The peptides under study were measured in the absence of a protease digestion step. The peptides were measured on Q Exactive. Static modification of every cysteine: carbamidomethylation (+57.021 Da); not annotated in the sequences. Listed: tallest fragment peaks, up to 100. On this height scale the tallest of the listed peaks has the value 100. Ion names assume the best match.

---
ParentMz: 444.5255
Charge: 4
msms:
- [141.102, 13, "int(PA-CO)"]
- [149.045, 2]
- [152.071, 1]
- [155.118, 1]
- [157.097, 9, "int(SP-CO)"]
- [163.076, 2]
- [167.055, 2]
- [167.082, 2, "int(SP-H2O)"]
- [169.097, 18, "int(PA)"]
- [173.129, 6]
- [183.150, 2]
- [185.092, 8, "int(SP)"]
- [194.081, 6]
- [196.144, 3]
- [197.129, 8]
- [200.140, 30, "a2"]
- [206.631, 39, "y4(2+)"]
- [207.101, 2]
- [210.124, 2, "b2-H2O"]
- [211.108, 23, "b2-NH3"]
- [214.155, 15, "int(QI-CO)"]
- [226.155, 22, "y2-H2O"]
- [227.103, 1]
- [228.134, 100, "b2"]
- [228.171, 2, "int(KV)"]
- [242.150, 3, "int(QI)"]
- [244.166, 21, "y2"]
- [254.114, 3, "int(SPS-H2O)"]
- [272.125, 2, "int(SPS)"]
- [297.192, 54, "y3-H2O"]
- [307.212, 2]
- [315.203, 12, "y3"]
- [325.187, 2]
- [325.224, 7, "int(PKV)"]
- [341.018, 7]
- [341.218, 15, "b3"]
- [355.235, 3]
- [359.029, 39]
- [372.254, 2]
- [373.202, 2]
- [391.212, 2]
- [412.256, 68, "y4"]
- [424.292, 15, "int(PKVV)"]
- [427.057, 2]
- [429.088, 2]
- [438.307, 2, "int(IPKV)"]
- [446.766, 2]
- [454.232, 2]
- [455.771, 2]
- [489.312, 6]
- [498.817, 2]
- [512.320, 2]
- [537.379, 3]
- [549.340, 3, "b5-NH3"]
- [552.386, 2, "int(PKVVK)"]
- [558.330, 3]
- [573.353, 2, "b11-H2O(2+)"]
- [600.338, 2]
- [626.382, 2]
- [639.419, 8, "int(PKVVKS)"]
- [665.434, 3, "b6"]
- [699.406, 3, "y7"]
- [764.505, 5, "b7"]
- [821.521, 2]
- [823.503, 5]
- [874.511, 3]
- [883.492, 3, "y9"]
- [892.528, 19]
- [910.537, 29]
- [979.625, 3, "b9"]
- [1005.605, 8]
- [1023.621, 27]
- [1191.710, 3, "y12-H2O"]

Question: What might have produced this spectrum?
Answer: VQIPKVVKSPSSLPAKP (near certain, 99%)

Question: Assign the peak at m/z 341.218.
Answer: m/z 341.218: b3, the first 3 residues (VQI), charge 1+.

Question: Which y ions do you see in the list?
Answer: y2, y3, y4, y7 and y9.

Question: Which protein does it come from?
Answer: SLAM family member 7 (Slamf7, Q8BHK6, Mus musculus), residues 305 to 321.